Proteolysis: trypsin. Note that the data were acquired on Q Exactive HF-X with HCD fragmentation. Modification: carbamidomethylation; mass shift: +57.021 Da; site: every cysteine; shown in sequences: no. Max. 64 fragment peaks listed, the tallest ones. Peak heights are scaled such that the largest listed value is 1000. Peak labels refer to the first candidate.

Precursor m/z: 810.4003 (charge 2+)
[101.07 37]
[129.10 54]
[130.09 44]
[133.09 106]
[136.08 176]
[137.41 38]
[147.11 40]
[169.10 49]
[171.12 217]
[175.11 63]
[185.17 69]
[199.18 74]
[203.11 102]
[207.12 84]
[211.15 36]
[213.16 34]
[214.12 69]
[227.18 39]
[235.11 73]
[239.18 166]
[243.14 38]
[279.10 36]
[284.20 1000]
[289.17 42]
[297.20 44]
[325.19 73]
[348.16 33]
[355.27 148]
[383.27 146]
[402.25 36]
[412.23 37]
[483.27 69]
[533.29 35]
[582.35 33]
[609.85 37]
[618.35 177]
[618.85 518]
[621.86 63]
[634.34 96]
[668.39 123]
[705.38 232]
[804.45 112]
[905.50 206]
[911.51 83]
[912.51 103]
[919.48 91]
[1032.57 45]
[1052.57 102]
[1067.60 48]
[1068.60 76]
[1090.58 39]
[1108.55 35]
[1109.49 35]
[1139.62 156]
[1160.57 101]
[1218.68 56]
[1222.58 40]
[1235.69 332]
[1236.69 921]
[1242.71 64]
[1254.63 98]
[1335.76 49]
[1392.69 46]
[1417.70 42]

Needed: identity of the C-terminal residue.
Arginine, symbol R.

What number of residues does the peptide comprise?
The peptide has 14 residues.

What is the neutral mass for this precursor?
It comes to 1618.786 Da, via (m/z − 1.00728) × 2.

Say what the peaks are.
289.17,y2 +NR
402.25,y3 +I
533.29,y4 +M
634.34,y5 +T
705.38,y6 +A
804.45,y7 +V
905.50,y8 +T
1052.57,y9 +F
1254.63,y11 +DS
1417.70,y12 +Y
203.11,b2 +TT
348.16,b3-H2O
175.11,a2
136.08,imm(Y)

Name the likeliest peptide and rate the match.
{"TTYDSFTVATMINR": "99%"}
Likely co-fragmented peptide: VAIVPAGVSELVAAGHK, charge 2, m/z 809.48; its peaks: y1 147.11, b2 171.12, b3 284.20, b4 383.27, y4 412.23, y5 483.27, y6 582.35, y9 911.51, y11 1067.60, y13 1235.69